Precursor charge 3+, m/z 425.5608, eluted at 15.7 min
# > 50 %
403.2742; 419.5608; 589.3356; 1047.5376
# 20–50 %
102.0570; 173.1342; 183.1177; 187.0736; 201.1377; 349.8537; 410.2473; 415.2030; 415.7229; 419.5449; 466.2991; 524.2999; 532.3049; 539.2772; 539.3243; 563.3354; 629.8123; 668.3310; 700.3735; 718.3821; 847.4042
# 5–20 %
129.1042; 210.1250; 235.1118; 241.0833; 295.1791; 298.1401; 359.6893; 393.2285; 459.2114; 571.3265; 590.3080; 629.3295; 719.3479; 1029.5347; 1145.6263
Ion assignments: 589.3356 y6, 419.5608 prec-H2O+++, 1047.5376 y10, 403.2742 y4, 847.4042 y8, 410.2473 b4-H2O, 415.2030 y8-H2O++, 718.3821 y7, 539.2772 b5-H2O, 102.0570 Imm-E, 532.3049 y5, 700.3735 y7-H2O, 187.0736 int(EG), 349.8537 y10+++, 668.3310 b6-H2O, 210.1250 b2-H2O, 295.1791 y6++, 359.6893 y7++, 459.2114 int(SIEE), 571.3265 y6-H2O, 298.1401 b3-NH3, 1029.5347 y10-H2O, 129.1042 y1-H2O
What it could be:
  QVSIEEGEGKAK, 0.99
Modifications: none
Calculated monoisotopic mass: 1273.6514 Da
Error: +7.2 ppm
Backbone bonds with an ion: 6 of 11
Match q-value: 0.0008
Order taken from the database: Q1-V2, S3-I4, G9-K12

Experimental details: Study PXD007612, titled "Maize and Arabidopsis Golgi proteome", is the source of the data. Organisms in this study: Arabidopsis thaliana and Zea mays. The proteins underwent trypsin digestion. Instrument = TripleTOF 5600.